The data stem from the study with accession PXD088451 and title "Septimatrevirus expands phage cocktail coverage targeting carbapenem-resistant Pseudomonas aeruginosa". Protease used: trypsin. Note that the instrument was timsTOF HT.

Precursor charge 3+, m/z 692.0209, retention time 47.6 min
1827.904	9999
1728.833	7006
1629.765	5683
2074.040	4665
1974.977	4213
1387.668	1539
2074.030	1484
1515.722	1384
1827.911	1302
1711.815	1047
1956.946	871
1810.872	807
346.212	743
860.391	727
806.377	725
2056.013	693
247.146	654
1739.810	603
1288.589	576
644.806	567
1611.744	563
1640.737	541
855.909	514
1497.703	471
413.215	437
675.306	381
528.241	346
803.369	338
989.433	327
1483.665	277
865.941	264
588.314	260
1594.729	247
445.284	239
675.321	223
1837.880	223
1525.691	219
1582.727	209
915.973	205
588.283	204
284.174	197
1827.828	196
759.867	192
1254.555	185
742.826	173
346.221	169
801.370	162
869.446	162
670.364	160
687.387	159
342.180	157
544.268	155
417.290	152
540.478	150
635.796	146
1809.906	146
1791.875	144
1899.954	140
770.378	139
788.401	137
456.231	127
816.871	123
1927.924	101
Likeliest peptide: VFVVNQVNK[Carbamidomethyl]EGQFDEHK
P(correct): 0.75
Observed mass: 2073.041 Da
Matched peaks:
1827.904	9999 (y15)
1728.833	7006 (y14)
1629.765	5683 (y13)
2074.040	4665 (precursor)
1974.977	4213 (y16)
1387.668	1539 (y11)
2074.030	1484 (?)
1515.722	1384 (y12)
1827.911	1302 (?)
1711.815	1047 (y14-NH3)
1956.946	871 (y16-H2O)
1810.872	807 (y15-NH3)
346.212	743 (b3)
860.391	727 (y7)
806.377	725 (y13-H2O++)
2056.013	693 (?)
247.146	654 (b2)
1739.810	603 (?)
1288.589	576 (y10)
644.806	567 (y10++)
1611.744	563 (y13-H2O)
1640.737	541 (?)
855.909	514 (y14-H2O++)
1497.703	471 (y12-H2O)
413.215	437 (y3)
675.306	381 (y5)
528.241	346 (y4)
803.369	338 (y6)
989.433	327 (y8)
1483.665	277 (?)
865.941	264 (?)
588.314	260 (?)
1594.729	247 (?)
445.284	239 (b4)
675.321	223 (?)
1837.880	223 (?)
1525.691	219 (?)
1582.727	209 (?)
915.973	205 (?)
588.283	204 (?)
284.174	197 (y2)
1827.828	196 (?)
759.867	192 (?)
1254.555	185 (?)
742.826	173 (?)
346.221	169 (?)
801.370	162 (?)
869.446	162 (?)
670.364	160 (b6-NH3)
687.387	159 (b6)
342.180	157 (internal VNQ)
544.268	155 (?)
417.290	152 (a4)
540.478	150 (?)
635.796	146 (y10-H2O++)
1809.906	146 (y15-H2O)
1791.875	144 (?)
1899.954	140 (?)
770.378	139 (?)
788.401	137 (?)
456.231	127 (?)
816.871	123 (?)
1927.924	101 (b16)